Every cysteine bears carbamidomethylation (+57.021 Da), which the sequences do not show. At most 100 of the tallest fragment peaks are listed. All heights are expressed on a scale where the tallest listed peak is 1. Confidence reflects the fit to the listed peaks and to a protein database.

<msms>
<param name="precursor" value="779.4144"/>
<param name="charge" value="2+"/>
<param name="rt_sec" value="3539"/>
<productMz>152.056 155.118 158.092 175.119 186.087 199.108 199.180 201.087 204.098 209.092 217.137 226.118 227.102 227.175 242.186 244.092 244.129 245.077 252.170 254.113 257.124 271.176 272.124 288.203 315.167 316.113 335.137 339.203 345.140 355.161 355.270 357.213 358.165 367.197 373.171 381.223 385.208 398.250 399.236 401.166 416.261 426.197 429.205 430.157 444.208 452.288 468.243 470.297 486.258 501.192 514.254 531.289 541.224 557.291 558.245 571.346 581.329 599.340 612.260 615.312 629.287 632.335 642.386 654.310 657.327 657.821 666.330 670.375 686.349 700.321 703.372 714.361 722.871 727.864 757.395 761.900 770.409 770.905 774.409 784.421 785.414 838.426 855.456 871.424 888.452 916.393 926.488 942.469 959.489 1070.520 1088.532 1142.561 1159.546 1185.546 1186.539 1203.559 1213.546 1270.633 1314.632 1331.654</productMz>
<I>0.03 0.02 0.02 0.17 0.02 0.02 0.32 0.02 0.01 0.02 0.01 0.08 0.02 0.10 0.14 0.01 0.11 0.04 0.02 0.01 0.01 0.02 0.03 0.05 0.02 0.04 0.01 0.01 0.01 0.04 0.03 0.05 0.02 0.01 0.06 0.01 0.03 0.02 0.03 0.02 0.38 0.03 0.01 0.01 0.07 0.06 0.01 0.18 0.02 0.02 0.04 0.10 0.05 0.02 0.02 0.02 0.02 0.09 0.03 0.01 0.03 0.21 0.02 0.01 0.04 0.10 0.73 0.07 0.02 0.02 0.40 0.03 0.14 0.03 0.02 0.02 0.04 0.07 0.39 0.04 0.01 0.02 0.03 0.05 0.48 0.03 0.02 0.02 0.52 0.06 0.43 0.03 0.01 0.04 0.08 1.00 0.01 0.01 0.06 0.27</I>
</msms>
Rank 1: LLKDEANAATDQIR
P(correct): 0.99
PTMs: none; Calculated monoisotopic mass: 1556.8158 Da; Precursor mass error: -1.0 ppm; Intensity explained: 90%; Protein's organism: Ruegeria pomeroyi; Observed mass: 1556.814 Da
Marked peaks: 158.092 y1-NH3 | 175.119 y1 | 186.087 internal AN | 199.180 a2 | 201.087 internal EA | 227.175 b2 | 242.186 internal LK | 244.092 internal DQ | 244.129 internal KD | 245.077 internal DE | 257.124 internal ANA | 271.176 y2-NH3 | 288.203 y2 | 316.113 internal DEA | 345.140 internal TDQ | 355.161 internal KDE-H2O | 355.270 b3 | 357.213 internal LKD | 373.171 internal KDE | 398.250 y3-H2O | 399.236 y3-NH3 | 416.261 y3 | 430.157 internal DEAN | 444.208 internal KDEA | 452.288 b4-H2O | 470.297 b4 | 486.258 internal LKDE | 531.289 y4 | 571.346 a5 | 581.329 b5-H2O | 599.340 b5 | 615.312 y5-NH3 | 632.335 y5 | 642.386 a6 | 657.327 y12-H2O++ | 657.821 y12-NH3++ | 666.330 y12++ | 670.375 b6 | 686.349 y6-NH3 | 703.372 y6 | 714.361 y13-NH3++ | 722.871 y13++ | 770.409 precursor-H2O++ | 770.905 precursor-NH3++ | 774.409 y7 | 784.421 b7 | 838.426 b8-NH3 | 855.456 b8 | 871.424 y8-NH3 | 888.452 y8 | 926.488 b9 | 942.469 y9-NH3 | 959.489 y9 | 1070.520 y10-H2O | 1088.532 y10 | 1142.561 b11 | 1185.546 y11-H2O | 1186.539 y11-NH3 | 1203.559 y11 | 1270.633 b12 | 1314.632 y12-NH3 | 1331.654 y12

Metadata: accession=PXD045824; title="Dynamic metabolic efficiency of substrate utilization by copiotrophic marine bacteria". Species listed for the study: Alteromonas macleodii and Ruegeria pomeroyi DSS-3. Experimental condition: strain: DSS-3; material: cells; medium: glucose + acetate. The proteins had been digested by trypsin. The instrument in this experiment was Orbitrap Fusion.